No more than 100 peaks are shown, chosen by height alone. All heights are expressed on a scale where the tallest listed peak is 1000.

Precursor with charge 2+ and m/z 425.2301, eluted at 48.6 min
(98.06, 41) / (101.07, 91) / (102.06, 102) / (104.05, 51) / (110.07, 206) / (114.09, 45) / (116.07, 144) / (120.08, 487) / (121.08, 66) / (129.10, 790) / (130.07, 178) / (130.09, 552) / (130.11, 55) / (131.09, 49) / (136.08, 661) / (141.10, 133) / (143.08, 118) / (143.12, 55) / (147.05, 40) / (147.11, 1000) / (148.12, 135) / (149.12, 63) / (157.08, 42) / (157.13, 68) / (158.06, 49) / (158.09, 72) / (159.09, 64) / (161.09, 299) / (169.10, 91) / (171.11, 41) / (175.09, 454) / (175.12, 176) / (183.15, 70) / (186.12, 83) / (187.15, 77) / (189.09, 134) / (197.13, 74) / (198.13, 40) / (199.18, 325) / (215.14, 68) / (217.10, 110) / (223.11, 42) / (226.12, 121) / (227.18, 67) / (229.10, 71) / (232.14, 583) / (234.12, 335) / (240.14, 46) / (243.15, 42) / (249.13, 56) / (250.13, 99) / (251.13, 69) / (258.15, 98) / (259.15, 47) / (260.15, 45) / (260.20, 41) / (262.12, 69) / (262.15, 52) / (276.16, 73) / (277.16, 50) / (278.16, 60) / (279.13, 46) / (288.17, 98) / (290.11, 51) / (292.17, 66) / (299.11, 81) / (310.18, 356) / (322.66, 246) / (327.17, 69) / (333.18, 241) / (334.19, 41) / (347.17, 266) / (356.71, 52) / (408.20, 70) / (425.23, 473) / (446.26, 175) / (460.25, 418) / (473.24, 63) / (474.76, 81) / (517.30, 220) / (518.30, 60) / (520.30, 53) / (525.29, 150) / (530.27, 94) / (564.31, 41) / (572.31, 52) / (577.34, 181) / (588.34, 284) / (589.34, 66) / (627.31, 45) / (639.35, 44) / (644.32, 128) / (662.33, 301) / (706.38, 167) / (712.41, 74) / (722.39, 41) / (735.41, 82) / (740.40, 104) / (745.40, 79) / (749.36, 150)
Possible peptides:
- NFAAIGEK (prob. 99%)
Modifications: none | Formula: C38H60N10O12 | Precursor mass error: +7.6 ppm | Share of listed intensity explained: 37% | Bonds covered: 7 of 7 | Taxon: Bombyx mori | Observed mass: 848.446 Da | Residues the ladder does not order: none
Annotation:
immonium E 102.06
immonium F 120.08
immonium F isotope 121.08
y1-H2O+ 129.10
y1-NH3+ 130.09
y1-H2O+ isotope 130.11
y1-NH3+ isotope 131.09
y1+ 147.11
y1+ isotope 148.12
a2+ 234.12
y2-H2O+ 258.15
b2+ 262.12
y2+ 276.16
y3+ 333.18
precursor++ 425.23
y4+ 446.26
y5+ 517.30
y5+ isotope 518.30
y6+ 588.34
y6+ isotope 589.34
y7+ 735.41

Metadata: Species sampled: Bombyx mori. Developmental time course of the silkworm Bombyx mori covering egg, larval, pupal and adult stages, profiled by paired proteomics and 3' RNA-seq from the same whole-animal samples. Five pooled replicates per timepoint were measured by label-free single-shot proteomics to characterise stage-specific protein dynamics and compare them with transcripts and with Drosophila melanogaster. Recorded for this sample: material: whole animal; time: egg, freshly laid (white); stage: egg. Proteins were digested with trypsin. Instrument used: Orbitrap Exploris 480. Fragmentation used: HCD.